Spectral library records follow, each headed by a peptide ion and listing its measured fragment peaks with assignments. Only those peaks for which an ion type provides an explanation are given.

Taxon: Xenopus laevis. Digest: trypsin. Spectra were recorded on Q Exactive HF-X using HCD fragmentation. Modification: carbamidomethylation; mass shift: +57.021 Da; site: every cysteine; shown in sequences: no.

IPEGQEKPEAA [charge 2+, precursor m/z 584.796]
```
mz=101.071 int=10 imm(Q)
mz=101.108 int=5 imm(K)
mz=102.055 int=9 imm(E)
mz=161.092 int=7 y2
mz=183.149 int=17 a2
mz=211.144 int=13 b2
mz=258.144 int=7 y5++
mz=284.124 int=6 int(PEG)
mz=297.119 int=4 int(EGQ-H2O)
mz=298.140 int=9 int(PEA)
mz=315.130 int=10 int(EGQ)
mz=340.186 int=6 b3
mz=387.187 int=21 y4
mz=412.183 int=9 int(PEGQ)
mz=515.283 int=9 y5
mz=519.250 int=14 y10-H2O++
mz=519.745 int=5 y10-NH3++
mz=528.254 int=100 y10++
mz=541.224 int=12 int(PEGQE)
mz=644.328 int=5 y6
mz=669.322 int=23 int(PEGQEK)
mz=772.383 int=4 y7
mz=829.404 int=34 y8
mz=940.438 int=7 y9-H2O
mz=958.447 int=30 y9
mz=1055.498 int=13 y10
```
How sure: almost certain, 99%

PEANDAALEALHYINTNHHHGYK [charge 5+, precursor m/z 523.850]
```
mz=102.055 int=10 imm(E)
mz=110.071 int=60 imm(H)
mz=115.087 int=11 int(AA-CO)
mz=129.102 int=33 y1-H2O
mz=130.086 int=15 y1-NH3
mz=136.076 int=50 imm(Y)
mz=143.081 int=9 int(AA)
mz=147.113 int=24 y1
mz=157.134 int=41 int(AL-CO)
mz=173.092 int=6 int(EA-CO)
mz=185.128 int=18 int(AL)
mz=199.108 int=11 a2
mz=201.087 int=8 int(EA)
mz=215.139 int=25 int(LE-CO)
mz=227.102 int=27 b2
mz=243.134 int=19 int(LE)
mz=251.150 int=8 int(LH)
mz=270.145 int=5 a3
mz=298.140 int=18 b3
mz=301.130 int=8 int(HY)
mz=314.170 int=21 int(ALE)
mz=322.188 int=9 int(ALH)
mz=367.198 int=13 y3
mz=385.207 int=6 int(AALE)
mz=389.691 int=6 y6++
mz=412.183 int=26 b4
mz=504.256 int=17 y4
mz=507.576 int=16 y12+++
mz=509.198 int=6 b5-H2O
mz=510.183 int=8 b5-NH3
mz=527.209 int=100 b5
mz=554.258 int=6 y9++
mz=568.950 int=12 y14+++
mz=581.220 int=9 b6-NH3
mz=598.247 int=17 b6
mz=610.800 int=6 y10++
mz=611.964 int=17 y15+++
mz=641.317 int=13 y5
mz=649.658 int=13 y16+++
mz=669.283 int=8 b7
mz=683.823 int=7 y11-NH3++
mz=692.331 int=16 y11++
mz=752.352 int=8 y12-NH3++
mz=760.860 int=24 y12++
mz=778.374 int=10 y6
mz=817.403 int=9 y13++
mz=852.922 int=8 y14++
mz=908.438 int=8 y15-H2O++
mz=908.935 int=11 y15-NH3++
mz=917.443 int=12 y15++
mz=917.945 int=14 y15++ isotope
mz=1107.507 int=6 y9
mz=1220.589 int=5 y10
mz=1383.647 int=5 y11
```
How sure: highly likely, 90%